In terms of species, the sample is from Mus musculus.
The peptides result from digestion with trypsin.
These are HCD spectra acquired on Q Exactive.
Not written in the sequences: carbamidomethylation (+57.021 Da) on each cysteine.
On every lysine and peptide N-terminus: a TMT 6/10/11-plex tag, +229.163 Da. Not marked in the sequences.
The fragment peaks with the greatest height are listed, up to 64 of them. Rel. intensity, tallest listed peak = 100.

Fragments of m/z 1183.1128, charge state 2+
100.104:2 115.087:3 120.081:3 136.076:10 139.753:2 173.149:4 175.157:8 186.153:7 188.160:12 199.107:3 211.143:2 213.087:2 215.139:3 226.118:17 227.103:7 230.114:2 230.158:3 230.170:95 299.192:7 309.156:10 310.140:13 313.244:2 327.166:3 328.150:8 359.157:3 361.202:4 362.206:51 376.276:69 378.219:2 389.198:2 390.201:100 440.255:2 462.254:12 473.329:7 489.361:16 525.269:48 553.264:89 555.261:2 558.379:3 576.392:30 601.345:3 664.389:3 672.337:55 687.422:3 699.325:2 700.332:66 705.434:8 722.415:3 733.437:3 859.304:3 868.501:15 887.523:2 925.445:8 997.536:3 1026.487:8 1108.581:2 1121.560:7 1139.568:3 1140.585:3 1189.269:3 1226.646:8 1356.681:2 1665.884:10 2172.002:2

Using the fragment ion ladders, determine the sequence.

For the precursor at m/z 1183.1128 in charge state 2+, the neutral mass is 2364.211 Da.

Reading from the C-terminal end, the y series starts at water plus a proton (19.018):
y1 376.276: +357.258 = K(+229.16)
y2 489.361: +113.085 = L/I
y3 576.392: +87.031 = S
y4 705.434: +129.042 = E
y5 868.501: +163.067 = Y
y6 997.536: +129.035 = E
y8 1226.646: +229.110 = a gap that fits Q + T (order open)
y ion 1665.884: +439.238 = an open gap
MH+ exceeds the last y ion by 699.33, corresponding to an open gap

b-ion ladder, read starting at the N-terminus, from a single proton (1.007):
b1 390.201: +389.194 = C(+57.02) with the terminal +229.16
b2 553.264: +163.063 = Y
b3 700.332: +147.068 = F
b5 925.445: +225.113 = a gap that fits P + Q (order open)
b6 1026.487: +101.042 = T
b7 1139.568: +113.081 = L/I

From these steps alone: CYF[gap 225.113]TL[gap 229.110]EYESLK. Any L could be I.

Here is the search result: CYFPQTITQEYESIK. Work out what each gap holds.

The gap of 225.113 is PQ, calculated 225.111.
The gap of 229.110 is TQ, calculated 229.106.
The whole peptide comes to 2364.208 Da, against 2364.211 measured.

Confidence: 0.99
Ions assigned: 376.276 is y1; 489.361 is y2; 576.392 is y3; 705.434 is y4; 868.501 is y5; 997.536 is y6; 1226.646 is y8; 1665.884 is y12; 390.201 is b1; 553.264 is b2; 700.332 is b3; 925.445 is b5; 1026.487 is b6; 1139.568 is b7; 558.379 is y3-18; 687.422 is y4-18; 1108.581 is y7-17; 1121.560 is b7-18; 362.206 is a1; 525.269 is a2; 672.337 is a3; 215.139 is internal TI; 226.118 is internal PQ; 230.114 is internal QT; 309.156 is internal PQT-18; 327.166 is internal PQT; 359.157 is internal TQE; 120.081 is Imm-F; 136.076 is Imm-Y; 230.170 is whole tag